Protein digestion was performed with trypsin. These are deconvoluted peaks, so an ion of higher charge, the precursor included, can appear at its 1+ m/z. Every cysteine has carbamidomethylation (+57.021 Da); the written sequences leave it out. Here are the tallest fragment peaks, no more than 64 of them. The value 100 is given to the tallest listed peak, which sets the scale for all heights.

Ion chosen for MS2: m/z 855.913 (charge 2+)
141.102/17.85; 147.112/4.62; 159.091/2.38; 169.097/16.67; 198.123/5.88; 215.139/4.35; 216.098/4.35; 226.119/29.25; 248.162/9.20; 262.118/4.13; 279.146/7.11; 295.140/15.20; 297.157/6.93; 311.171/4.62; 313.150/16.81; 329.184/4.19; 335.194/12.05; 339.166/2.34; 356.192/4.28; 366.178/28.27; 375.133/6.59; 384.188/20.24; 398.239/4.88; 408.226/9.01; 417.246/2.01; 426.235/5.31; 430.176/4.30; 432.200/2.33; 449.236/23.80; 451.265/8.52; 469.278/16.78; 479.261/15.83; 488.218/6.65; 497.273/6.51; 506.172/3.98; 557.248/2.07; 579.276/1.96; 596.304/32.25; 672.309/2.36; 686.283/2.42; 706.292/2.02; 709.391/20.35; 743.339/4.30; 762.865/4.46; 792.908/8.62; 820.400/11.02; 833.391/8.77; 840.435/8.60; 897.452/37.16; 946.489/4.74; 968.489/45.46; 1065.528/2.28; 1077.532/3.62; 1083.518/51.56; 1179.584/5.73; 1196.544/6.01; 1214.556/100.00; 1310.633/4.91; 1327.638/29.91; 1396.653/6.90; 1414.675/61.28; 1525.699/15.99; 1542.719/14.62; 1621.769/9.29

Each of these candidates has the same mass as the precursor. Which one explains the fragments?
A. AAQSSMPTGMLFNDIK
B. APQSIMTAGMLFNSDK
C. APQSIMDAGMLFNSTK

Option C. Matches among the b and y ions: 2 for A, 11 for B and 20 for C.

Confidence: high, 99%
Annotated peaks: 147.112 = y1 | 248.162 = y2 | 335.194 = y3 | 449.236 = y4 | 596.304 = y5 | 709.391 = y6 | 840.435 = y7 | 897.452 = y8 | 968.489 = y9 | 1083.518 = y10 | 1214.556 = y11 | 1327.638 = y12 | 1414.675 = y13 | 1542.719 = y14 | 820.400 = y15 2+ | 169.097 = b2 | 297.157 = b3 | 384.188 = b4 | 497.273 = b5 | 743.339 = b7 | 579.276 = y5-NH3 | 1196.544 = y11-H2O | 1396.653 = y13-H2O | 1525.699 = y14-NH3 | 762.865 = y14-H2O 2+ | 1621.769 = y15-H2O | 279.146 = b3-H2O | 366.178 = b4-H2O | 479.261 = b5-H2O | 141.102 = a2 | 356.192 = a4 | 469.278 = a5 | 198.123 = int PQ-CO | 216.098 = int QS | 226.119 = int PQ | 262.118 = int FN | 295.140 = int PQS-H2O | 311.171 = int QSI-H2O | 313.150 = int PQS | 329.184 = int QSI | 375.133 = int MDAG | 426.235 = int PQSI